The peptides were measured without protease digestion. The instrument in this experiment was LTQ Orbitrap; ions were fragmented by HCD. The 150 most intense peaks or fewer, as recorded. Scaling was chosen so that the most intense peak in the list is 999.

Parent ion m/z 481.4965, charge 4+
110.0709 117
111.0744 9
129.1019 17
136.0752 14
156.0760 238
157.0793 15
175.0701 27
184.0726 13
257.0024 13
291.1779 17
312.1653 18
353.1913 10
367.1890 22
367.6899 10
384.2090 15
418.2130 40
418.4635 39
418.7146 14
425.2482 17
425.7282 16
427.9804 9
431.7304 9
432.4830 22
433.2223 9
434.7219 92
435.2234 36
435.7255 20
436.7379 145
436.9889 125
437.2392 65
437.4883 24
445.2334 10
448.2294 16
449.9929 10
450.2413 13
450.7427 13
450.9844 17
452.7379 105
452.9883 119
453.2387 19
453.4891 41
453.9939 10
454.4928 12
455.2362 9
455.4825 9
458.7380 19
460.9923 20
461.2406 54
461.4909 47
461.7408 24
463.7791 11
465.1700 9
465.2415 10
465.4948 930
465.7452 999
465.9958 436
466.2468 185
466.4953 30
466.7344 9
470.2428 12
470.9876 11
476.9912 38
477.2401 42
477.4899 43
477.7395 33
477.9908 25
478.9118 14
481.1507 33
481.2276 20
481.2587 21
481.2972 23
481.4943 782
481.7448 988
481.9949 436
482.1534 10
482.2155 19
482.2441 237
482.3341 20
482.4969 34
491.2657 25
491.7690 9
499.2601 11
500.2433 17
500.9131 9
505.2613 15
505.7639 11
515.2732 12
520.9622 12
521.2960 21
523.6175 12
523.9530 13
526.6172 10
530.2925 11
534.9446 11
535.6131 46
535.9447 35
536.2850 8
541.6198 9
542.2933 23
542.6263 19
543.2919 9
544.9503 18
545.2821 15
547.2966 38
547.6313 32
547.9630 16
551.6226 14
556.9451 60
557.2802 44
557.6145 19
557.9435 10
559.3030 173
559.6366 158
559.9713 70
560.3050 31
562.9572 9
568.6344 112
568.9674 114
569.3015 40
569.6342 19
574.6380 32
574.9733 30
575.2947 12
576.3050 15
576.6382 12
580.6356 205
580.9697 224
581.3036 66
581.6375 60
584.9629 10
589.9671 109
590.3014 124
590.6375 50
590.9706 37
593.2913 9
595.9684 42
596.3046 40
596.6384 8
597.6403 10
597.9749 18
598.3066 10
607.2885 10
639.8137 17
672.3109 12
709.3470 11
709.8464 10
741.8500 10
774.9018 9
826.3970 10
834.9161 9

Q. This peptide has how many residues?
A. The peptide is 16 residues long.

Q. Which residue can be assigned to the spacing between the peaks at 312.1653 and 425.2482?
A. They sit 113.0829 apart, and that matches leucine or isoleucine (L/I) (residue mass 113.0841).

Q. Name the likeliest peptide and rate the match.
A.
1. DSARFRYLM[Oxidation]GERLGVH, probability 0.99

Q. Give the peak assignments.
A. 110.0709 [H immonium], 111.0744 [H immonium 13C], 136.0752 [Y immonium], 156.0760 [y1], 157.0793 [y1 13C], 175.0701 [a2], 291.1779 [y5++], 312.1653 [y3], 367.1890 [b6++], 367.6899 [b6++ 13C], 384.2090 [y7++], 425.2482 [y4], 452.7379 [y15++++], 452.9883 [y15++++ 13C], 453.2387 [y15++++ 13C2], 453.4891 [y15++++ 13C3], 465.4948 [precursor-CH4SO++++], 465.7452 [precursor-CH4SO++++ 13C], 465.9958 [precursor-CH4SO++++ 13C2], 466.2468 [precursor-CH4SO++++ 13C3], 476.9912 [precursor-H2O++++], 477.2401 [precursor-NH3++++], 477.4899 [precursor-NH3++++ 13C], 477.7395 [precursor-NH3++++ 13C2], 477.9908 [precursor-NH3++++ 13C3], 481.4943 [precursor++++], 481.7448 [precursor++++ 13C], 481.9949 [precursor++++ 13C2], 482.2441 [precursor++++ 13C3], 500.2433 [b12+++], 505.2613 [b8++], 505.7639 [b8++ 13C], 556.9451 [b14+++], 557.2802 [b14+++ 13C], 557.6145 [b14+++ 13C2], 557.9435 [b14+++ 13C3], 589.9671 [b15+++], 590.3014 [b15+++ 13C], 590.6375 [b15+++ 13C2], 590.9706 [b15+++ 13C3], 607.2885 [b10++], 826.3970 [b14-NH3++], 834.9161 [b14++]